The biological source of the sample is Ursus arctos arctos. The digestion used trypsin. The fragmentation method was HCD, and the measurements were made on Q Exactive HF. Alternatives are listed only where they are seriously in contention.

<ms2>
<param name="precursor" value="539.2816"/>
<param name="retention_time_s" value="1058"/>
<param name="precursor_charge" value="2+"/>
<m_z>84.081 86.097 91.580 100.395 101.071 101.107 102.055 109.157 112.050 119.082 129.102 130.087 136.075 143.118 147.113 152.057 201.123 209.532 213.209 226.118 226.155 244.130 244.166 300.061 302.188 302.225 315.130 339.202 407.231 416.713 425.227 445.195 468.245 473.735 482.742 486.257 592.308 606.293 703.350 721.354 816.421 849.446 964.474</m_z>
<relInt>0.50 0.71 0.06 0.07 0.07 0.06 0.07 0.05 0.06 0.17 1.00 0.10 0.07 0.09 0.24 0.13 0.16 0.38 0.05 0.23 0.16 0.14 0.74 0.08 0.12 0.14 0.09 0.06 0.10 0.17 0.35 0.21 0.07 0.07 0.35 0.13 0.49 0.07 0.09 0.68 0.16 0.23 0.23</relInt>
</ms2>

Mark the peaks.
147.11 = y1+ +K | 244.17 = y2+ +P | 407.23 = y3+ +Y | 592.31 = y5+ +GQ | 721.35 = y6+ +E | 849.45 = y7+ +K | 425.23 = y7++ | 964.47 = y8+ +D | 482.74 = y8++ | 486.26 = b4+ | 129.10 = y1-H2O+ | 130.09 = y1-NH3+ | 226.16 = y2-H2O+ | 416.71 = y7-NH3++ | 473.74 = y8-H2O++ | 339.20 = b3-H2O+ | 468.25 = b4-H2O+ | 201.12 = a2+ | 244.13 = internal DK | 315.13 = internal EGQ | 84.08 = imm K-NH3 | 86.10 = imm L/I | 101.07 = imm Q | 101.11 = imm K | 102.06 = imm E | 136.08 = imm Y

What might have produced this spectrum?
1. LDKEGQYPK: near certain

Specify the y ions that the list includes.
y1, y2, y3, y5, y6, y7 and y8.

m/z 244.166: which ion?
The ion observed at m/z 244.166 is y2+. It represents the last 2 residues (PK), charge 1+.

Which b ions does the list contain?
b4.